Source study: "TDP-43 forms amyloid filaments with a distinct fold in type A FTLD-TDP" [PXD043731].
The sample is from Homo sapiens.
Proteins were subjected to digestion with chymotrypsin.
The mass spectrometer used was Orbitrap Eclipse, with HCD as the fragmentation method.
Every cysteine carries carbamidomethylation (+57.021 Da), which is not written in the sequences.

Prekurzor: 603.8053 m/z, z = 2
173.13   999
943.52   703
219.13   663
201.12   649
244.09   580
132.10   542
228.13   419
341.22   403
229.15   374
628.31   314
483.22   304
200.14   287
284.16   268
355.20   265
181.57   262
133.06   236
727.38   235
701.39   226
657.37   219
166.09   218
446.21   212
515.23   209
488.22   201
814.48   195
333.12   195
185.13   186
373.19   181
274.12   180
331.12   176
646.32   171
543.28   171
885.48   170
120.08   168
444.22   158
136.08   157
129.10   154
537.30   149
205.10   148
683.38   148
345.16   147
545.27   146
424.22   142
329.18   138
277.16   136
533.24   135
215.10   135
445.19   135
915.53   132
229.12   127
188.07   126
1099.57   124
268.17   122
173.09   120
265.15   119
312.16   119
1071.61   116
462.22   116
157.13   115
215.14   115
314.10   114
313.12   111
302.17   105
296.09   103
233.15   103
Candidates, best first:
1. SLTACLVDQSL: 99%
PTMs: only the fixed ones
Matched intensity: 42%
Cleavages seen: 7 of 10
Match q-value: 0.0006
Termini: one end was not made by the enzyme
Order taken from the database: S1-L2, A4-C5, D8-Q9
Annotated peaks: [(132.10, "y1 +L"), (219.13, "y2 +S"), (462.22, "y4 +DQ"), (201.12, "b2 +SL"), (302.17, "b3 +T"), (533.24, "b5 +AC"), (646.32, "b6 +L"), (329.18, "y3-H2O"), (445.19, "y4-NH3"), (543.28, "y5-H2O"), (284.16, "b3-H2O"), (355.20, "b4-H2O"), (515.23, "b5-H2O"), (628.31, "b6-H2O"), (727.38, "b7-H2O"), (173.13, "a2"), (313.12, "internal-DQS-H2O"), (331.12, "internal-DQS"), (333.12, "internal-TAC"), (345.16, "internal-ACL"), (446.21, "internal-LTAC"), (488.22, "internal-CLVD")]